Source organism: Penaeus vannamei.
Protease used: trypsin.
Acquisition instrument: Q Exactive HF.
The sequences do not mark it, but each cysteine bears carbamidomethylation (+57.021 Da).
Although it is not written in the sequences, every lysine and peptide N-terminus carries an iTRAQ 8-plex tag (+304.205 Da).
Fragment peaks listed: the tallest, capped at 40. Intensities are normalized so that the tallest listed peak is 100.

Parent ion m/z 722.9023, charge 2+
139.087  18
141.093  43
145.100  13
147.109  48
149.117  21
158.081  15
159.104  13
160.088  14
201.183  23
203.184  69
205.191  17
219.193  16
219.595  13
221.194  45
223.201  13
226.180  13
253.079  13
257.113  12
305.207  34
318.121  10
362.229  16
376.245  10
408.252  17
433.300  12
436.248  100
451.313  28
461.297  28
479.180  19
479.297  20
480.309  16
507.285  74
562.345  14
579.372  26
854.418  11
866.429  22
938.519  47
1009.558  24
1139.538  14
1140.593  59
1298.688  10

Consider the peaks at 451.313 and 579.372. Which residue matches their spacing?
Measured gap 128.059 versus residue mass 128.059: a match to glutamine (Q).

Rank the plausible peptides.
MAPFDQK [0.95]

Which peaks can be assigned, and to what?
mz,ion
305.21,intact tag
408.25,a(1)
433.30,y(1)-H2O
436.25,b(1)
451.31,y(1)
479.30,a(2)
507.29,b(2)
562.35,y(2)-NH3
579.37,y(2)
866.43,b(5)
938.52,y(5)
1009.56,y(6)

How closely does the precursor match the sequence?
The expected m/z is 722.9075, making the error -7.3 ppm.

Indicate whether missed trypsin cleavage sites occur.
Zero.

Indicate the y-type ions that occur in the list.
y1, y2, y5 and y6.